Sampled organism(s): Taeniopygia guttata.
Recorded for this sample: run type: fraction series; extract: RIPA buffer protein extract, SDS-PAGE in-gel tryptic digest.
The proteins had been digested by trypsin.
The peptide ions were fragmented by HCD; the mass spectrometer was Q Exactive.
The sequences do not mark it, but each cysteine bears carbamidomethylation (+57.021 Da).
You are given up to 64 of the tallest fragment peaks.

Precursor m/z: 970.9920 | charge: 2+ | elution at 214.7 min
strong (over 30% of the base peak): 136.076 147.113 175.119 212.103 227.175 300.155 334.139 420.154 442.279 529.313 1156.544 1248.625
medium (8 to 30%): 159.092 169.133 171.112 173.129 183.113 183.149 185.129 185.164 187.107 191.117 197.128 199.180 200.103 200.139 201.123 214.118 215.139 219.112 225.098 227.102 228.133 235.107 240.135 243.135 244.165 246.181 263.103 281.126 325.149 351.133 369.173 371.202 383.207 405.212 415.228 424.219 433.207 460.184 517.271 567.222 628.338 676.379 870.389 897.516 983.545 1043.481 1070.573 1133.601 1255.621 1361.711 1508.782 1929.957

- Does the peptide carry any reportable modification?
  No, none.

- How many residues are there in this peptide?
  16 residues long.

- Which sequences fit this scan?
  {"AFDVFLDSLQEFPWVK": "99%"}

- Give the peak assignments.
  - y1, 147.11
- imm(W), 159.09
- a2, 191.12
- b2, 219.11
- y2, 246.18
- b3, 334.14
- PWV internal, 383.21
- a4, 405.21
- b4, 433.21
- y4, 529.31
- y5, 676.38
- y9, 1133.60
- y10, 1248.63
- y11, 1361.71
- y12, 1508.78